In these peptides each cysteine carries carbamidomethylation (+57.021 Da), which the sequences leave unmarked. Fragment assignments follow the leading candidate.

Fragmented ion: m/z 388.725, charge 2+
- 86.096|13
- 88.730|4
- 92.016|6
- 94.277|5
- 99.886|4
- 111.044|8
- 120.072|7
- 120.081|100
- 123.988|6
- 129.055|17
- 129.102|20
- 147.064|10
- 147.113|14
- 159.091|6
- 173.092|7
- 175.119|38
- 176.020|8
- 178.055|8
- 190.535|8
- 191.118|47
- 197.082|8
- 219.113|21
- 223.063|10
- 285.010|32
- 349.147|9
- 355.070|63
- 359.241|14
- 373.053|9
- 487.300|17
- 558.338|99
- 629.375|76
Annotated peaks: imm. L/I at 86.096, imm. F at 120.081, y1+ at 175.119, a2+ at 191.118, b2+ at 219.113, y3+ at 359.241, y4+ at 487.300, y5+ at 558.338, y6+ at 629.375
Top hit: FAAQALR
Reliability: 98%
Formula: C35H57N11O9
Calculated mass: 775.4341 Da
Backbone bonds with an ion: 5 of 6
Measured neutral mass: 775.435 Da

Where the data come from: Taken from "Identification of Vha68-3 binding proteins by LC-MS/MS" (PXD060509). Sampled organism(s): Drosophila melanogaster. Sample conditions: strain: S2 cell line; material: cells; extract: anti-HA immunoprecipitate, in-gel digest. Proteolysis was carried out with trypsin. The peptides were measured on Orbitrap Fusion Lumos. The peak lists were processed by MaxQuant, which moves fragments of known charge to their 1+ m/z.